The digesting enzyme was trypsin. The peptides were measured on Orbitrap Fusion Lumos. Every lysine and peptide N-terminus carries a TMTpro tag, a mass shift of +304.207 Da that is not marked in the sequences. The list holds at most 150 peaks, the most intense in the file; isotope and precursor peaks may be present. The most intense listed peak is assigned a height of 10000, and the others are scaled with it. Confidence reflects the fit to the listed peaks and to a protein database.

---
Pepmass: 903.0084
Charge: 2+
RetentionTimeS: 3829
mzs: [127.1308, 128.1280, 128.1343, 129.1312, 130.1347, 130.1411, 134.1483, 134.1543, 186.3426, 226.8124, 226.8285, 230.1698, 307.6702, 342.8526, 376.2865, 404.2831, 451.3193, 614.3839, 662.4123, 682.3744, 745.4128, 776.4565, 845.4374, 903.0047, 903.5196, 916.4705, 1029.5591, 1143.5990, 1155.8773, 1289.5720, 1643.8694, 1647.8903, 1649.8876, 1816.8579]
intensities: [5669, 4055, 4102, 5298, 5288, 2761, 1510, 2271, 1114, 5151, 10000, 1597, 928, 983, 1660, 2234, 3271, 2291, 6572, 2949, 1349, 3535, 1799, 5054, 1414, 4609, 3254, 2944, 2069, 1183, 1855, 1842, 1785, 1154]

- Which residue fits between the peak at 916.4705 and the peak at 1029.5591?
  The observed gap, 113.0886, agrees with the residue mass of leucine or isoleucine (L/I), 113.0841.

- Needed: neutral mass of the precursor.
  1804.002 Da, from (m/z − 1.00728) × 2.

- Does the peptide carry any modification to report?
  None.

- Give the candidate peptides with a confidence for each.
  1. VYDYAINPNK (0.99)

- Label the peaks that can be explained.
  451.3193 is y(1), 662.4123 is y(3), 776.4565 is y(4), 404.2831 is b(1), 682.3744 is b(3), 845.4374 is b(4), 916.4705 is b(5), 1029.5591 is b(6), 1143.5990 is b(7), 376.2865 is a(1), 903.0047 is parent²⁺, 127.1308 is reporter, 128.1280 is reporter, 128.1343 is reporter, 129.1312 is reporter, 130.1347 is reporter, 130.1411 is reporter, 134.1483 is reporter, 134.1543 is reporter